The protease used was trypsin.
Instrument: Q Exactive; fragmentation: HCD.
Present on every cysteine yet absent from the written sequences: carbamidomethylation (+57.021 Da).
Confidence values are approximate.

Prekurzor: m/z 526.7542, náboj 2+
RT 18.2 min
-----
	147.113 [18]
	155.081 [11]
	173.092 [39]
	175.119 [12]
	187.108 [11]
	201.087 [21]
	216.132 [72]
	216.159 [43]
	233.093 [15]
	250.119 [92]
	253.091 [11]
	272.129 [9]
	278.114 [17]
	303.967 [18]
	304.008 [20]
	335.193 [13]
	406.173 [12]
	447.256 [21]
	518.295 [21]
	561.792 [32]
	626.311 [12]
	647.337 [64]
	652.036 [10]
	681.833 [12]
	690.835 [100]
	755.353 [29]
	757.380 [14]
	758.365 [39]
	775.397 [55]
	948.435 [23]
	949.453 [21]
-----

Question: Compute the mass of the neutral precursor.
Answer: The expression (m/z − 1.00728) × 2 evaluates to 1051.494 Da.

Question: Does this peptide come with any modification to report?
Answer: The answer is no.

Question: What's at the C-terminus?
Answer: Lysine [K].

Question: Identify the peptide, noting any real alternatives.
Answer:
* NYQEAAASAK	99%

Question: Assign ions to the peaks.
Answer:
- y1, 147.11
- a2, 250.12
- b2, 278.11
- b3, 406.17
- y5, 447.26
- y6, 518.30
- y7, 647.34
- y8-H2O, 757.38
- y8-NH3, 758.37
- y8, 775.40

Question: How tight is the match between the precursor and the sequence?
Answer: Taking 526.7540 as the calculated m/z, the error equals +0.4 ppm.